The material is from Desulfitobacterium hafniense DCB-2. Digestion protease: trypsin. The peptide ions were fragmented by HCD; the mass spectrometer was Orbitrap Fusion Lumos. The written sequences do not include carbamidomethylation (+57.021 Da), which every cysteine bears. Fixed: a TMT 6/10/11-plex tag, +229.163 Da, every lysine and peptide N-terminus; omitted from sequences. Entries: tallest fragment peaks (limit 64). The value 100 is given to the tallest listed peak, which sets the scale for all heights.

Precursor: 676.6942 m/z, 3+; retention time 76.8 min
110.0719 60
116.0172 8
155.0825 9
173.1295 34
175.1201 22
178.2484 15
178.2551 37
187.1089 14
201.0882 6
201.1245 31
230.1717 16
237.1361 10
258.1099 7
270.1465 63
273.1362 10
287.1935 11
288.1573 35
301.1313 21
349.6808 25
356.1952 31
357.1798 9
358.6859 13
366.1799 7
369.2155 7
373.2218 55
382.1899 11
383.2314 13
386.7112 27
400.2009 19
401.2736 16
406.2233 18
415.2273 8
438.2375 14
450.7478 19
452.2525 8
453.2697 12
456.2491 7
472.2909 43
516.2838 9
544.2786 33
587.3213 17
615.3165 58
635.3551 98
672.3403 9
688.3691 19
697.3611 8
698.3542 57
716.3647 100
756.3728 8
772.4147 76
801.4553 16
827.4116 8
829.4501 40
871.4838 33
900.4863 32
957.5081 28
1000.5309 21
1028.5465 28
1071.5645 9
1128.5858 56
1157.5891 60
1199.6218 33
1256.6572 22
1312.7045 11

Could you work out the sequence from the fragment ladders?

A precursor at m/z 676.6942 with charge 3+ means a neutral mass of 2027.061 Da.

Stepping through the y ions from the C-terminus, beginning from water plus a proton (19.018):
y1 175.1201: +156.1023 = R
y3 373.2218: +198.1017 = a gap that may be P + T (this step gives no order)
y4 472.2909: +99.0691 = V
y5 635.3551: +163.0642 = Y
y6 772.4147: +137.0596 = H
y7 871.4838: +99.0691 = V
y8 1000.5309: +129.0471 = E
y9 1071.5645: +71.0336 = A
y10 1128.5858: +57.0213 = G
y11 1199.6218: +71.0360 = A
y12 1312.7045: +113.0827 = L/I
Last y ion to whole peptide (MH+): 715.36 = an open gap

The b-ion series, read from the N-terminus, with a start of 1.007 (one proton):
b1 287.1935: +286.1862 = G with the terminal +229.16
b3 544.2786: +257.0851 = a gap that may be C(+57.02) + P, or E + Q (this step gives no order)
b4 615.3165: +71.0379 = A
b5 716.3647: +101.0482 = T
b6 829.4501: +113.0854 = L/I
b7 900.4863: +71.0362 = A
b8 957.5081: +57.0218 = G
b9 1028.5465: +71.0384 = A
b10 1157.5891: +129.0426 = E
b11 1256.6572: +99.0681 = V

These steps get as far as G<gap 257.0851>ATLAGAEVHYV<gap 198.1017>R, leaving the gaps open. L is written for L/I.

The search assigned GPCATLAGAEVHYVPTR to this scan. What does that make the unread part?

257.0851 = PC[Carbamidomethyl] (calculated 257.083)
198.1017 = PT (calculated 198.100)
The peptide's calculated mass is 2027.046 Da.

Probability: 99%
Labelled peaks: y1 (175.1201) | y3 (373.2218) | y4 (472.2909) | y5 (635.3551) | y6 (772.4147) | y6^2+ (386.7112) | y7 (871.4838) | y8 (1000.5309) | y9 (1071.5645) | y10 (1128.5858) | y11 (1199.6218) | y12 (1312.7045) | b1 (287.1935) | b3 (544.2786) | b4 (615.3165) | b5 (716.3647) | b6 (829.4501) | b7 (900.4863) | b8 (957.5081) | b9 (1028.5465) | b10 (1157.5891) | b11 (1256.6572) | b12^2+ (697.3611) | y3-NH3 (356.1952) | b5-H2O (698.3542) | a3 (516.2838) | a4 (587.3213) | a5 (688.3691) | a6 (801.4553) | int(AE) (201.0882) | int(VH) (237.1361) | int(GAE) (258.1099) | int(HY-CO) (273.1362) | int(HY) (301.1313) | int(GAEV) (357.1798) | int(EVH) (366.1799) | int(VHY) (400.2009) | immonium H (110.0719) | intact tag (230.1717)